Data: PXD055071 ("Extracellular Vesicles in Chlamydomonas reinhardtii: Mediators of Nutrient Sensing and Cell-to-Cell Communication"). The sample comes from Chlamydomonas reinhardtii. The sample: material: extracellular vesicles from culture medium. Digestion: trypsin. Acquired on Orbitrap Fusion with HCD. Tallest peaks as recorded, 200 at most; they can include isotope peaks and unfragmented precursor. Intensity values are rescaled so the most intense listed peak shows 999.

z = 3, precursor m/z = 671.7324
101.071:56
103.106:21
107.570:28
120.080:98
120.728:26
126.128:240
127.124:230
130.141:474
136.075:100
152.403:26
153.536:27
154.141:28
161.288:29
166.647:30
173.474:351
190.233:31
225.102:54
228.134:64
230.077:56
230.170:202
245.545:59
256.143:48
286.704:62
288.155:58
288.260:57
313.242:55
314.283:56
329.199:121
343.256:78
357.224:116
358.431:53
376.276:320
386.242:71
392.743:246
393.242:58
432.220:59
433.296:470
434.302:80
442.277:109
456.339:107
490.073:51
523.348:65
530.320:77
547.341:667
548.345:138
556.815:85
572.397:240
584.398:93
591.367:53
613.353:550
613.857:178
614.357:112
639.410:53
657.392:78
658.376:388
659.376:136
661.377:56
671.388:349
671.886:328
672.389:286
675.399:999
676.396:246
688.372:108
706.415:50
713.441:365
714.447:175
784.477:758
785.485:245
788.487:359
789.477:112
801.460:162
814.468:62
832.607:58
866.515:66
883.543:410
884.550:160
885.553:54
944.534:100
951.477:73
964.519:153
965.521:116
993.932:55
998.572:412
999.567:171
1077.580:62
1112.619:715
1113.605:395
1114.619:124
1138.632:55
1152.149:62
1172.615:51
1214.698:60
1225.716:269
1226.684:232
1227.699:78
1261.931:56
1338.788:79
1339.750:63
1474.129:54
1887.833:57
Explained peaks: 376.276 y1 +K(+229.16), 433.296 y2 +G, 547.341 y3 +N, 675.399 y4 +Q, 788.487 y5 +I, 343.256 b1 +(+229.16)-L, 456.339 b2 +L, 584.398 b3 +Q, 713.441 b4 +E, 784.477 b5 +A, 883.543 b6 +V, 998.572 b7 +D, 1112.619 b8 +N, 1338.788 b10 +LI, 530.320 y3-NH3, 657.392 y4-H2O, 658.376 y4-NH3, 1113.605 y8-NH3, 556.815 y8-H2O^2+, 866.515 b6-NH3, 228.134 int NL, 230.077 int DN, 101.071 imm Q, 230.170 intact tag, 126.128 reporter, 127.124 reporter, 130.141 reporter, 434.302 y2 13C, 548.345 y3 13C, 659.376 y4-NH3 13C, 676.396 y4 13C, 714.447 b4 13C, 785.485 b5 13C, 884.550 b6 13C, 885.553 b6 13C2, 999.567 b7 13C
First choice: (+229.16)-LLQEAVDNLIQNGK(+229.16)
Confidence in the match: very high
Modified residues: a TMT 6/10/11-plex tag on the N-terminus and a TMT 6/10/11-plex tag on K14
Elemental formula: C83[13C]8H155N21[15N]2O27
Calculated monoisotopic mass: 2012.1672 Da
Mass error: +4.1 ppm
Intensity explained: 59%
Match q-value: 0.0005
Observed mass: 2012.175 Da
Residues the ladder does not order: none